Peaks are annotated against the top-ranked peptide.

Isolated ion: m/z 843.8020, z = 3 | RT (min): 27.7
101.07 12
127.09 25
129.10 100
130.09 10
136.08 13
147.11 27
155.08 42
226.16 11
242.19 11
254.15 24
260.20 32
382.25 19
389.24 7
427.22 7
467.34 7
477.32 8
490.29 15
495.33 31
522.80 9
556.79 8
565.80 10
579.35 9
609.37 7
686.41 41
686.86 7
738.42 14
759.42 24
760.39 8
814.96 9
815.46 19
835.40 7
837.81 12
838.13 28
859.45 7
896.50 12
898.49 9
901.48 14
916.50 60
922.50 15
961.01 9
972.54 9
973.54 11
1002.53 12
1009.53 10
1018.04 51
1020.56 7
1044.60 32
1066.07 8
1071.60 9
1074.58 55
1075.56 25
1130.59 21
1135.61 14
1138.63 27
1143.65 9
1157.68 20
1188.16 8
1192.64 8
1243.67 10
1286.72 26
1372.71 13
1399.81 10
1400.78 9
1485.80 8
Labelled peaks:
147.11	y(1) +K
260.20	y(2) +L
389.24	y(3) +E
490.29	y(4) +T
686.41	y(6) +PV
815.46	y(7) +E
916.50	y(8) +T
1044.60	y(9) +K
522.80	y(9)++
1157.68	y(10) +L
579.35	y(10)++
1286.72	y(11) +E
1399.81	y(12) +I
814.96	y(14)++ +TQ
896.50	y(15)++ +Y
961.01	y(16)++ +E
1018.04	y(17)++ +N
1074.58	y(18)++ +I
1138.63	y(19)++ +K
759.42	y(19)+++
1188.16	y(20)++ +V
155.08	b(2) +GP
254.15	b(3) +V
382.25	b(4) +K
495.33	b(5) +I
609.37	b(6) +N
738.42	b(7) +E
901.48	b(8) +Y
1002.53	b(9) +T
1130.59	b(10) +Q
565.80	b(10)++
1243.67	b(11) +I
1372.71	b(12) +E
686.86	b(12)++
1485.80	b(13) +L
922.50	b(16)++ +KTE
1020.56	b(18)++ +PV
1135.61	b(20)++ +TE
129.10	y(1)-H2O
130.09	y(1)-NH3
242.19	y(2)-H2O
898.49	y(8)-H2O
1009.53	y(17)-NH3++
1066.07	y(18)-NH3++
477.32	b(5)-H2O
556.79	b(10)-H2O++
127.09	a(2)
226.16	a(3)
467.34	a(5)
837.81	p-H2O+++
838.13	p-NH3+++
427.22	internal TEPV
101.07	imm(Q)
136.08	imm(Y)
ID: GPVKINEYTQIELKTEPVTELK (high)
Modifications: none
Elemental formula: C114H189N27O37
Calculated mass: 2528.3738 Da
Precursor error: +4.1 ppm
Explained intensity: 91%
Backbone bonds with an ion: 19 of 21
From protein: CDC48 cell division cycle protein family member (MMP0176, Q6M0U2)
Observed mass: 2528.384 Da
Order not shown by the fragments: G1-P2, P17-V18

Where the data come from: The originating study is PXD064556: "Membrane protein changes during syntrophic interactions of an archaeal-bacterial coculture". The study's record names Nitratidesulfovibrio vulgaris str. Hildenborough and Methanococcus maripaludis S2. The sample: treatment: monoculture; material: whole cells; medium: CCMA medium, anaerobic, 37 °C; time: stationary phase. Enzyme: trypsin. These are HCD spectra acquired on Orbitrap Exploris 480.